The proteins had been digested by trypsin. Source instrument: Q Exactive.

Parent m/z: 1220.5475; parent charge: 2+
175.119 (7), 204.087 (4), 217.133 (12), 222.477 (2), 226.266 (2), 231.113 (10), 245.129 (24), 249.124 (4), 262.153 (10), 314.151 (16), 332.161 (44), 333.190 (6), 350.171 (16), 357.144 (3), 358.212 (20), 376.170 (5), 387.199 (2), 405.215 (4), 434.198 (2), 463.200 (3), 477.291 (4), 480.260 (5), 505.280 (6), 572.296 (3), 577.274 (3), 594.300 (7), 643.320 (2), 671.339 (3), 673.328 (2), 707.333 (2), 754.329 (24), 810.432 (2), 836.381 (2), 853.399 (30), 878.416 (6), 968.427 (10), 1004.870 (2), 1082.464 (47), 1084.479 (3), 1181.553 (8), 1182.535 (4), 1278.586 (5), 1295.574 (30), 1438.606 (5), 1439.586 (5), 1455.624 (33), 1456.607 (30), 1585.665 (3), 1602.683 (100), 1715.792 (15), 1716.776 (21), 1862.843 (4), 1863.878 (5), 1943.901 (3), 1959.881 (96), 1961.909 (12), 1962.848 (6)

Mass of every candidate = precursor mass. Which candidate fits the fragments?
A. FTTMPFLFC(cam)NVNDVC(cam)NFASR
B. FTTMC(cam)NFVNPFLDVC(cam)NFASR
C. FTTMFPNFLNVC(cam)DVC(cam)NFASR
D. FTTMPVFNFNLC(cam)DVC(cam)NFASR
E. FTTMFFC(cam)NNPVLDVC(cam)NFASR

Option A, FTTMPFLFC(cam)NVNDVC(cam)NFASR.

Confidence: 0.99
Fragment ions: y1+ at 175.119, b2-H2O+ at 231.113, y2-NH3+ at 245.129, b2+ at 249.124, y2+ at 262.153, b3-H2O+ at 332.161, y3+ at 333.190, b3+ at 350.171, int. PFL at 358.212, int. MPF at 376.170, b4-H2O+ at 463.200, y4+ at 480.260, int. PFLF at 505.280, y5-NH3+ at 577.274, y5+ at 594.300, b6-H2O+ at 707.333, y6+ at 754.329, y7-NH3+ at 836.381, y7+ at 853.399, y8+ at 968.427, y9+ at 1082.464, y10+ at 1181.553, y11+ at 1295.574, y12-NH3+ at 1438.606, y12+ at 1455.624, y13-NH3+ at 1585.665, y13+ at 1602.683, y14+ at 1715.792, y15+ at 1862.843, y16+ at 1959.881